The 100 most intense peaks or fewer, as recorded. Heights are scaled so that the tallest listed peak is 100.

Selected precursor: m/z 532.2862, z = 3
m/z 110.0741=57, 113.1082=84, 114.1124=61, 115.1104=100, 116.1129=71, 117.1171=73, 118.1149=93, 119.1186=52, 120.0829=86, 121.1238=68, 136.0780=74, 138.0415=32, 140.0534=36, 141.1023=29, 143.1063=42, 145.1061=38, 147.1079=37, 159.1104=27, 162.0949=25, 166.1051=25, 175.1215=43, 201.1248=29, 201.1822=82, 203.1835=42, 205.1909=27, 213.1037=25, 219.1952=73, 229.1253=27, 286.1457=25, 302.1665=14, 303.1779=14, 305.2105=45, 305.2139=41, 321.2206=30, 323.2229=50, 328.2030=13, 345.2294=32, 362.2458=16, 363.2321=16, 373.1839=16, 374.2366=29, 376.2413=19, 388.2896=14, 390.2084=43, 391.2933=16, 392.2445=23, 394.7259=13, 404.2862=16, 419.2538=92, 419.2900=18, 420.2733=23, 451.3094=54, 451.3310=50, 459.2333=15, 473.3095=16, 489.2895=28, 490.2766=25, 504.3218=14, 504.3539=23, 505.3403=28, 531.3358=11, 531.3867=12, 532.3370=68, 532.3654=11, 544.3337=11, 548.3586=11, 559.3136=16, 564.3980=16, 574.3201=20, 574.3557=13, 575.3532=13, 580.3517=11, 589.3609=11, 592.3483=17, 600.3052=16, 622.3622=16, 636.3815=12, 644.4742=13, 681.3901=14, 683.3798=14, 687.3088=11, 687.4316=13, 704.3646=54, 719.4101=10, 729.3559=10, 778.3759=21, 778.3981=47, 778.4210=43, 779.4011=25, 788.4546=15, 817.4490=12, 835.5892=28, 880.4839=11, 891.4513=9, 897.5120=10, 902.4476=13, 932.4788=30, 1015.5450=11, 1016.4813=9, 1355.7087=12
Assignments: tag reporter 113.1082, tag reporter 114.1124, tag reporter 115.1104, tag reporter 116.1129, tag reporter 117.1171, tag reporter 118.1149, tag reporter 119.1186, y1 175.1215, y2-NH3 229.1253, y3-NH3 286.1457, y3 303.1779, whole tag 305.2105, y4-NH3 373.1839, y4 390.2084, b1 419.2538, y6-NH3 600.3052, y7 704.3646, b4 778.3981, b4 iso1 779.4011, y8 817.4490, y9 932.4788
Candidate: [+304.2054]-NIMDISQVSGAR - 0.99
Monoisotopic mass: 1593.8451 Da
Mass error: -5.2 ppm
Stretches of unproven order: I2-M3, S6-V8, G10-A11

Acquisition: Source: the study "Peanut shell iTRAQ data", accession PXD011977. Sample: Arachis hypogaea. Experimental condition: run type: fraction series; material: shell; extract: high-pH reversed-phase peptide fraction; itraq channels: mixed treatment conditions. enzyme=trypsin. Spectra were acquired on TripleTOF 5600.